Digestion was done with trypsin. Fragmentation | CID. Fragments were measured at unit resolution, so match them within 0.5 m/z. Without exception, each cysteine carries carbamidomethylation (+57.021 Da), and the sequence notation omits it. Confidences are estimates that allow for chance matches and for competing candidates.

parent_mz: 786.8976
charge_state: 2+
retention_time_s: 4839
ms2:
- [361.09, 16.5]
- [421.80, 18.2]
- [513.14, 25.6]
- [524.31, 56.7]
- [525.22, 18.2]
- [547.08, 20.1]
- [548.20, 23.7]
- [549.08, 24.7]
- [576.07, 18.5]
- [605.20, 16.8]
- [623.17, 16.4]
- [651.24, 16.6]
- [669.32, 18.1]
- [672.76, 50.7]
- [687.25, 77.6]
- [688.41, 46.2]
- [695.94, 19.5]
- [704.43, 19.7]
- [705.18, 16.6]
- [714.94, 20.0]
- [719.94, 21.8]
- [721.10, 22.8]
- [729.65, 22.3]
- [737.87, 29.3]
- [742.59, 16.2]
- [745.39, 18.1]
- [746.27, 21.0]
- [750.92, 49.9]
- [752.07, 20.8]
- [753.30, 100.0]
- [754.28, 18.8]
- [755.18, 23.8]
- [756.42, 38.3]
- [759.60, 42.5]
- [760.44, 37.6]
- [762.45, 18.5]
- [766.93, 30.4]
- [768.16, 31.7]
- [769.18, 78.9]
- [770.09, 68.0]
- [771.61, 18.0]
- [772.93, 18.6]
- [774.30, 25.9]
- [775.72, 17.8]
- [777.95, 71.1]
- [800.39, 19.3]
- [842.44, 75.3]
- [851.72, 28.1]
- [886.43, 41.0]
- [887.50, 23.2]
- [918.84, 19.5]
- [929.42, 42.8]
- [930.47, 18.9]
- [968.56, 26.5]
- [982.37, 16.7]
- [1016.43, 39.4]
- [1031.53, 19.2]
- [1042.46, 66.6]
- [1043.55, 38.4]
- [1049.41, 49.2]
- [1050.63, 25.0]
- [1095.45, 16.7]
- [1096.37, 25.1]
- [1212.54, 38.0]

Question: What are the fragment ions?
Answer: y3 361.09; y4 524.31; y5 687.25; y6 800.39; y7 929.42; y8 1042.46; b8 886.43; b9 1049.41; b10 1212.54; y5-H2O 669.32; b5-H2O 513.14; b7-H2O 755.18; b9-H2O 1031.53; parent-H2O²⁺ 777.95; y4 M+1 525.22; b8 M+1 887.50; y7 M+1 930.47; y8 M+1 1043.55

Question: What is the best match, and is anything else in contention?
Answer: DTNSLLELYYSVR
Reliability: 0.99

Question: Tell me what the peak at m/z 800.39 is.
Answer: The peak at m/z 800.39 is assigned to y6, which represents the last 6 residues (LYYSVR), charge 1+.